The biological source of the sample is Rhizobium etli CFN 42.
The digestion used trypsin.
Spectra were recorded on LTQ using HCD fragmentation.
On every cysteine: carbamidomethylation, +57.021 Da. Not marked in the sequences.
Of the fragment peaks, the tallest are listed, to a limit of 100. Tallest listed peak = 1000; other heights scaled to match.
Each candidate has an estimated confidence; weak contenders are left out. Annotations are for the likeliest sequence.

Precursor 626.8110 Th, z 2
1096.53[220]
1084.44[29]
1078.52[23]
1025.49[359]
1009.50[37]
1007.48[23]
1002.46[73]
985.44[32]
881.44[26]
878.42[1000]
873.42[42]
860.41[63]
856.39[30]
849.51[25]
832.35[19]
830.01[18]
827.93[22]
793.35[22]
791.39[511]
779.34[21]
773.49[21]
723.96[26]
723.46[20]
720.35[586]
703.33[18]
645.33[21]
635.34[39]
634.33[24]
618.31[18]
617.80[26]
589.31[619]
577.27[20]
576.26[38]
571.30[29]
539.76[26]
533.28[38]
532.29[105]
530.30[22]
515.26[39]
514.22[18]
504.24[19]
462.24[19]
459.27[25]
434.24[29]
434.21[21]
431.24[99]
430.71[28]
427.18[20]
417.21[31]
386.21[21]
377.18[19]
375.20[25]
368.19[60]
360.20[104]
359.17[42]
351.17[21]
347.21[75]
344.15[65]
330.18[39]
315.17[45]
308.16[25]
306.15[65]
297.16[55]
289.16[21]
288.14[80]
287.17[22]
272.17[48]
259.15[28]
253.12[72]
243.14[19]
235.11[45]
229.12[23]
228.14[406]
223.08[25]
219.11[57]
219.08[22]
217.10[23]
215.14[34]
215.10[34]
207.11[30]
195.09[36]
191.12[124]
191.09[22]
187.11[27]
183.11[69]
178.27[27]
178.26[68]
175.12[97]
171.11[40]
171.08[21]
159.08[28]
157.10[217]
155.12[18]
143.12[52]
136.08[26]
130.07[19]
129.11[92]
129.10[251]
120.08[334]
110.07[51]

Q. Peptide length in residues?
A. A total of 13 residues.

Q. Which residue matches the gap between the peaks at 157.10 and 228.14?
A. Difference 71.04, in line with alanine (A) (residue mass 71.04).

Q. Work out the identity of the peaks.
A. 120.08 -> F immonium; 129.10 -> a2; 143.12 -> int(VA-CO); 157.10 -> b2; 159.08 -> int(SA); 171.11 -> int(VA); 175.12 -> y1; 191.12 -> int(AF-CO); 207.11 -> int(FS-CO); 217.10 -> int(FS-H2O); 219.11 -> int(AF); 228.14 -> b3; 235.11 -> int(FS); 288.14 -> int(AFS-H2O); 306.15 -> int(AFS); 347.21 -> a4; 360.20 -> y3; 375.20 -> b4; 377.18 -> int(AFSA); 430.71 -> y9-H2O++; 431.24 -> y4; 434.24 -> a5; 462.24 -> b5; 504.24 -> y10-H2O++; 515.26 -> b6-H2O; 532.29 -> y5; 533.28 -> b6; 539.76 -> y11-H2O++; 571.30 -> y6-H2O; 589.31 -> y6; 617.80 -> p-H2O++; 703.33 -> b8-H2O; 720.35 -> y7; 791.39 -> y8; 860.41 -> y9-H2O; 878.42 -> y9; 1007.48 -> y10-H2O; 1025.49 -> y10; 1078.52 -> y11-H2O; 1096.53 -> y11

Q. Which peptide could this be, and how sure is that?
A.
#1 GVAFSAMGTAGQR - 99%